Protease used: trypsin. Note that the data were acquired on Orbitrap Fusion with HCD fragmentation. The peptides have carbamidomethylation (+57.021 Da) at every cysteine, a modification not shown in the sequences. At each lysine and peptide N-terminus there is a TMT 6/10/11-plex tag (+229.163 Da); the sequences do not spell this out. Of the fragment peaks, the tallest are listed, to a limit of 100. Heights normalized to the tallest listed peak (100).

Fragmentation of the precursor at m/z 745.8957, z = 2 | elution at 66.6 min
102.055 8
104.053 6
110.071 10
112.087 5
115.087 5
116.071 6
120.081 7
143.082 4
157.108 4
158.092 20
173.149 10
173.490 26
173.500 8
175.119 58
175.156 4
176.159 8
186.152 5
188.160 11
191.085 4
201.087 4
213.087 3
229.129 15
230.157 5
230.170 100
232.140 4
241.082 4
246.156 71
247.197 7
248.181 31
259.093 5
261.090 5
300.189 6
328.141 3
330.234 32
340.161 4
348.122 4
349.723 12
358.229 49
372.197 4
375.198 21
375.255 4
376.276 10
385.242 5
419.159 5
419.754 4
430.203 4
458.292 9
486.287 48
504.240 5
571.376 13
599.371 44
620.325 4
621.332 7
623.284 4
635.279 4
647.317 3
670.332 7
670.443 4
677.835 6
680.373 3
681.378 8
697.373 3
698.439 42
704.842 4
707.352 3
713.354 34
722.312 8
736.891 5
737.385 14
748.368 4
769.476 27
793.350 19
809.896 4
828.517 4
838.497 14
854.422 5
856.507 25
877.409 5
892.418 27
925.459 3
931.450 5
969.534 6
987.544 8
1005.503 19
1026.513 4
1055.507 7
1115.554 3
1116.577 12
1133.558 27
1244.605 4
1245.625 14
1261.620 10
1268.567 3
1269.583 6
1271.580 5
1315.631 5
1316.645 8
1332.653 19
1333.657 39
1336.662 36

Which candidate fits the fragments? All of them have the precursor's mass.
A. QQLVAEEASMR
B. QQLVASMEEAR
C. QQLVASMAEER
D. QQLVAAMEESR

Candidate B: QQLVASMEEAR. Ion matches (b and y): 11 for A, 18 for B, 15 for C and 11 for D.

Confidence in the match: 99%
Peak identities:
230.170  cleaved tag
246.156  y2
175.119  y1
358.229  b1
486.287  b2
599.371  b3
698.439  b4
330.234  a1
892.418  y8
1133.558  y10
769.476  b5
856.507  b6
375.198  y3
158.092  y1-17
1005.503  y9
793.350  y7
229.129  y2-17
838.497  b6-18
1245.625  b9
737.385  p-17^2+
571.376  a3
458.292  a2
722.312  y6
987.544  b7
102.055  imm(E)
104.053  imm(M)
969.534  b7-18
736.891  p-18^2+
112.087  imm(R-17)
419.159  internal ASME
261.090  internal ME
259.093  internal EE
504.240  y4
828.517  a6
670.443  a4
241.082  internal EE-18
635.279  y5
348.122  internal SME
201.087  internal EA
157.108  y1-18
1115.554  y10-18